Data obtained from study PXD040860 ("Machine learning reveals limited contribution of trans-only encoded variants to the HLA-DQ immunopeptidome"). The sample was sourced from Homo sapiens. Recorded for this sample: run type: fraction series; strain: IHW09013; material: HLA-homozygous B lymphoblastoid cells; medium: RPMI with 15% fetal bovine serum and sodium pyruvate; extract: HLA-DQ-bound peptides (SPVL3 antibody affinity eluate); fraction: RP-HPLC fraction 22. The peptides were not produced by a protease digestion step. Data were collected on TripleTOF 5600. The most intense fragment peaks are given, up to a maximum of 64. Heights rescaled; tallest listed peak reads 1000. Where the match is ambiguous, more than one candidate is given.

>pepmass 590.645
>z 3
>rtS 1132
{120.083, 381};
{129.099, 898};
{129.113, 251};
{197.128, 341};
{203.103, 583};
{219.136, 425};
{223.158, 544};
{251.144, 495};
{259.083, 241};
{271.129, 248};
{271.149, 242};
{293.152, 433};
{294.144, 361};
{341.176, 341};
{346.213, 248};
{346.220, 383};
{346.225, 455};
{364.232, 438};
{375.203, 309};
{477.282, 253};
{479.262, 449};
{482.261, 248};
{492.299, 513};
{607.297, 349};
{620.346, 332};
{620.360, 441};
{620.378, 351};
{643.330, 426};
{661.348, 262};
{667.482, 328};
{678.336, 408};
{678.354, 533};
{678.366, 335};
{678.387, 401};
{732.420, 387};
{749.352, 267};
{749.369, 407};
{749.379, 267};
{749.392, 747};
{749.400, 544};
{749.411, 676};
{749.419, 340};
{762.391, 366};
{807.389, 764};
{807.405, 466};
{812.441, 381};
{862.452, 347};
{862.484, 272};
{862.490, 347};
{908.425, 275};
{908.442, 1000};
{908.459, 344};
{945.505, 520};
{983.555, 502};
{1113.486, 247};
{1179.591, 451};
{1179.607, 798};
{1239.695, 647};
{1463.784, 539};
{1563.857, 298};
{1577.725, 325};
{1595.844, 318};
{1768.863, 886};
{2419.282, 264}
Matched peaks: 908.442 [y8] | 749.392 [b6] | 223.158 [a2] | 678.354 [y6] | 945.505 [b8-H2O] | 492.299 [b4] | 251.144 [b2] | 807.405 [y7] | 346.225 [b3-H2O] | 479.262 [y4] | 364.232 [b3] | 812.441 [b14²⁺] | 120.083 [immonium F] | 294.144 [y2] | 607.297 [y5] | 620.346 [b5] | 375.203 [b6²⁺] | 862.484 [b7] | 661.348 [y6-NH3] | 482.261 [b8²⁺]
Peptide candidates:
  HLLQQELTEAQKGFQ [confident, 99%]
Monoisotopic mass: 1768.9108 Da
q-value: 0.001
Taxon: Homo sapiens
Precursor neutral mass: 1768.913 Da
Order not shown by the fragments: H1-L2, K12-G13